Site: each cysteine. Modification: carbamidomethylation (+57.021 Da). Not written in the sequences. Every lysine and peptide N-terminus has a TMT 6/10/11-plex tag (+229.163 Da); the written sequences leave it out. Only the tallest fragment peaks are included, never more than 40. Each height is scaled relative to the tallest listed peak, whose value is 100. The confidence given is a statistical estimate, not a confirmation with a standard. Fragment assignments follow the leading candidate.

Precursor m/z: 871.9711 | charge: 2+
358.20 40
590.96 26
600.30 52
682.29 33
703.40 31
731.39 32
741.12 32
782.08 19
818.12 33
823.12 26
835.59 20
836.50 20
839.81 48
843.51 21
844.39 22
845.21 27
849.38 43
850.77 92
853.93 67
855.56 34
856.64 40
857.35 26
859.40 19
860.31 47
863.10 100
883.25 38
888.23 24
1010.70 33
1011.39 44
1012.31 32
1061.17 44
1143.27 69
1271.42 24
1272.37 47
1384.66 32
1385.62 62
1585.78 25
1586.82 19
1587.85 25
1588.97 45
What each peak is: 358.20 [b1] | 600.30 [b3] | 682.29 [y6] | 731.39 [b4] | 843.51 [b5-NH3] | 860.31 [b5] | 863.10 [parent-H2O^2+] | 883.25 [y8] | 1061.17 [b7] | 1143.27 [y10] | 1271.42 [b9] | 1272.37 [y11] | 1384.66 [b10] | 1385.62 [y12]
Call: QLEMENSPLLSPR
Posterior probability: 99%
Runners-up: none
Calculated monoisotopic mass: 1741.9236 Da; Error: +2.3 ppm; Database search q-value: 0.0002; Protein match: Band 4.1-like protein 5 (EPB41L5, Q9HCM4); Protein positions: 511-523; Taxon: Homo sapiens; Order not fixed by the main ion series: N6-S7, P8-L9, S11-R13

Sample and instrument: The analysed material came from Homo sapiens. Sample details: run type: fraction series; material: hiPSC-derived pancreatic endocrine cells and adult pancreatic islets (mixed in TMT pool); extract: basic pH reversed-phase peptide fraction. The digest was prepared with trypsin. Fragmentation by CID; spectra measured on Orbitrap Fusion. Fragment masses are of low resolution, good to about 0.5 m/z.